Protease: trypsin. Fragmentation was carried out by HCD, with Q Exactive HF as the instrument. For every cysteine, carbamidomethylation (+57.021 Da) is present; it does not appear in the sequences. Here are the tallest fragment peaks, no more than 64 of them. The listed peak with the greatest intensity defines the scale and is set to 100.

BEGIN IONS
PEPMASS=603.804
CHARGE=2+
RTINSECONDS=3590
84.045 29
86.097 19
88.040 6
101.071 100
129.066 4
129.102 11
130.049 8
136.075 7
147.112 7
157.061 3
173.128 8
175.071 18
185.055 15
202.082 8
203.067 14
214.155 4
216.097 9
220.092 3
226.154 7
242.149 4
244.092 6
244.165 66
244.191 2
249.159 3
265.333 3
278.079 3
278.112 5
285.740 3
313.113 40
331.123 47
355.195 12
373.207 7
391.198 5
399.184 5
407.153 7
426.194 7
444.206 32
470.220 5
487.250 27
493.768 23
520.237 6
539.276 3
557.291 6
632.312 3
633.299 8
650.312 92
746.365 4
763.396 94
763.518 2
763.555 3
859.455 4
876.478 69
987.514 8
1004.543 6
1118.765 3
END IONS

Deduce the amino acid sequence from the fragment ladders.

Given a precursor m/z of 603.804 and a charge of 2+, the neutral mass equals 1205.593 Da.

y fragments, read from the C-terminus, starting with one water and one proton (19.018):
y1 147.112: +128.094 = K
y2 244.165: +97.053 = P
y3 373.207: +129.042 = E
y4 487.250: +114.043 = N
y5 650.312: +163.062 = Y
y6 763.396: +113.084 = L/I
y7 876.478: +113.082 = L/I
y8 1004.543: +128.065 = Q
Step from the final y ion to the whole peptide (MH+): 202.06 = perhaps A + M, or D + S (order unknown)

b series, N-terminal residue first, counted from a proton (1.007):
b2 203.067: +202.060 = perhaps A + M, or D + S (order unknown)
b3 331.123: +128.056 = Q
b4 444.206: +113.083 = L/I
b5 557.291: +113.085 = L/I

The steps fix (202.060 Da)QLLYNEPK, where a mass stands for residues that they leave open. Mass does not tell L from I, so L stands for either.

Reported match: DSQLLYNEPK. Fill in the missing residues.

202.060 = DS (calculated 202.059)
Peptide mass: 1205.593 Da (calculated).

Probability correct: 99%
What each peak is:
  147.112 y1+ +K
  244.165 y2+ +P
  373.207 y3+ +E
  487.250 y4+ +N
  650.312 y5+ +Y
  763.396 y6+ +L
  876.478 y7+ +L
  1004.543 y8+ +Q
  203.067 b2+ +DS
  331.123 b3+ +Q
  444.206 b4+ +L
  557.291 b5+ +L
  129.102 y1-H2O+
  226.154 y2-H2O+
  355.195 y3-H2O+
  470.220 y4-NH3+
  746.365 y6-NH3+
  859.455 y7-NH3+
  987.514 y8-NH3+
  493.768 y8-H2O++
  185.055 b2-H2O+
  313.113 b3-H2O+
  426.194 b4-H2O+
  539.276 b5-H2O+
  88.040 a1+
  175.071 a2+
  214.155 internal-QL-CO
  216.097 internal-SQ
  242.149 internal-QL
  244.092 internal-NE
  278.112 internal-YN
  391.198 internal-LYN
  407.153 internal-YNE
  520.237 internal-LYNE
  84.045 immonium E-H2O
  86.097 immonium L/I
  101.071 immonium Q
  136.075 immonium Y